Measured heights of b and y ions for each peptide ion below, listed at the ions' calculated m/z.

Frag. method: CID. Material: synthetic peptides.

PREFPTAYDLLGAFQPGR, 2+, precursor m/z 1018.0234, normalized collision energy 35
329.1932 = 5 (y3)
383.2037 = 4 (b3)
457.2518 = 3 (y4)
530.2722 = 5 (b4)
537.2905 = 2 (y10++)
539.2536 = 1 (b9++)
604.3202 = 4 (y5)
627.3250 = 1 (b5)
652.3377 = 1 (b11++)
654.3408 = 1 (y12++)
675.3573 = 3 (y6)
680.8484 = 1 (b12++)
716.3670 = 2 (b13++)
728.3726 = 2 (b6)
732.3787 = 11 (y7)
753.3910 = 1 (y14++)
799.4097 = 3 (b7)
845.4628 = 8 (y8)
853.9305 = 2 (b15++)
891.4465 = 2 (y16++)
902.4568 = 2 (b16++)
958.5469 = 100 (y9)
962.4730 = 7 (b8)
969.4971 = 5 (y17++)
1073.5739 = 9 (y10)
1077.5000 = 84 (b9)
1190.5841 = 4 (b10)
1236.6372 = 9 (y11)
1303.6681 = 6 (b11)
1307.6743 = 5 (y12)
1360.6896 = 4 (b12)
1408.7219 = 3 (y13)
1431.7267 = 5 (b13)
1505.7747 = 17 (y14)
1578.7952 = 4 (b14)
1652.8431 = 7 (y15)
1706.8536 = 10 (b15)
1781.8857 = 5 (y16)
1803.9065 = 1 (b16)
1860.9279 = 1 (b17)
1937.9868 = 1 (y17)

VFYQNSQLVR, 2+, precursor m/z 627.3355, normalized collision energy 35
175.1190 = 1 (y1)
247.1441 = 18 (b2)
274.1874 = 13 (y2)
301.6847 = 1 (y5++)
358.7061 = 1 (y6++)
387.2714 = 17 (y3)
410.2074 = 9 (b3)
422.7354 = 2 (y7++)
504.2671 = 100 (y8++)
515.3300 = 13 (y4)
538.2660 = 9 (b4)
577.8013 = 24 (y9++)
602.3621 = 26 (y5)
652.3090 = 9 (b5)
716.4050 = 56 (y6)
739.3409 = 4 (b6)
844.4636 = 45 (y7)
867.3995 = 7 (b7)
980.4836 = 11 (b8)
1007.5269 = 74 (y8)
1079.5520 = 26 (b9)
1154.5953 = 2 (y9)

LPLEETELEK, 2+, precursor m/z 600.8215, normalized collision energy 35
211.1441 = 5 (b2)
276.1554 = 1 (y2)
310.1685 = 1 (y5++)
324.2282 = 2 (b3)
374.6898 = 1 (y6++)
389.2395 = 2 (y3)
439.2111 = 1 (y7++)
453.2708 = 3 (b4)
495.7531 = 4 (y8++)
518.2820 = 2 (y4)
544.2795 = 100 (y9++)
582.3134 = 3 (b5)
619.3297 = 5 (y5)
683.3610 = 1 (b6)
748.3723 = 13 (y6)
812.4036 = 3 (b7)
877.4149 = 18 (y7)
925.4877 = 1 (b8)
990.4990 = 21 (y8)
1054.5303 = 3 (b9)
1087.5518 = 5 (y9)

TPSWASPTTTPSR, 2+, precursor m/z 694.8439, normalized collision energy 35
199.1077 = 2 (b2)
262.1510 = 1 (y2)
286.1397 = 3 (b3)
359.2037 = 19 (y3)
380.2034 = 1 (y7++)
459.2380 = 1 (y9++)
460.2514 = 12 (y4)
472.2191 = 12 (b4)
543.2562 = 19 (b5)
552.2776 = 2 (y10++)
561.2991 = 4 (y5)
595.7936 = 12 (y11++)
630.2882 = 15 (b6)
644.3200 = 20 (y12++)
662.3468 = 8 (y6)
727.3409 = 1 (b7)
759.3995 = 99 (y7)
828.3887 = 4 (b8)
846.4316 = 100 (y8)
917.4687 = 94 (y9)
929.4363 = 4 (b9)
1030.4840 = 7 (b10)
1103.5480 = 19 (y10)
1127.5367 = 1 (b11)
1190.5801 = 18 (y11)
1214.5688 = 1 (b12)
1287.6328 = 1 (y12)

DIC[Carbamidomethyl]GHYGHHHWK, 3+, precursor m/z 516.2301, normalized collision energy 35
147.1128 = 1 (y1)
167.0997 = 1 (y2++)
229.1183 = 5 (b2)
292.1183 = 1 (b5++)
304.1586 = 2 (y4++)
333.1921 = 3 (y2)
372.6881 = 1 (y5++)
373.6500 = 1 (b6++)
389.1489 = 3 (b3)
401.1988 = 1 (y6++)
402.1607 = 1 (b7++)
446.1704 = 1 (b4)
470.2510 = 4 (y3)
470.6902 = 4 (b8++)
482.7305 = 7 (y7++)
539.2196 = 2 (b9++)
551.2599 = 6 (y8++)
579.7706 = 26 (y9++)
583.2293 = 1 (b5)
607.3099 = 6 (y4)
607.7491 = 6 (b10++)
659.7859 = 100 (y10++)
700.7887 = 6 (b11++)
716.3280 = 1 (y11++)
744.3688 = 1 (y5)
746.2927 = 1 (b6)
801.3903 = 1 (y6)
803.3141 = 1 (b7)
940.3730 = 1 (b8)
964.4537 = 1 (y7)
1077.4319 = 1 (b9)
1158.5341 = 1 (y9)
1214.4908 = 1 (b10)

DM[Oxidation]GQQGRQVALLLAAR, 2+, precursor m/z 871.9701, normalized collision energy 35
246.1561 = 1 (y2)
263.0696 = 1 (b2)
317.1932 = 16 (y3)
320.0911 = 2 (b3)
430.2773 = 30 (y4)
448.1497 = 5 (b4)
459.1983 = 5 (b8++)
477.8084 = 6 (y9++)
543.3613 = 24 (y5)
544.2511 = 29 (b10++)
576.2083 = 9 (b5)
584.3697 = 19 (y11++)
600.7932 = 50 (b11++)
633.2297 = 14 (b6)
648.3989 = 45 (y12++)
656.4454 = 26 (y6)
657.3351 = 49 (b12++)
712.4282 = 10 (y13++)
713.8772 = 35 (b13++)
727.4825 = 59 (y7)
749.3958 = 30 (b14++)
789.3308 = 34 (b7)
826.5509 = 100 (y8)
917.3894 = 1 (b8)
954.6095 = 65 (y9)
1016.4578 = 23 (b9)
1087.4949 = 24 (b10)
1110.7106 = 13 (y10)
1167.7321 = 7 (y11)
1200.5790 = 25 (b11)
1295.7906 = 3 (y12)
1313.6631 = 14 (b12)
1426.7471 = 17 (b13)
1480.8707 = 4 (y14)
1497.7842 = 9 (b14)
1568.8213 = 51 (b15)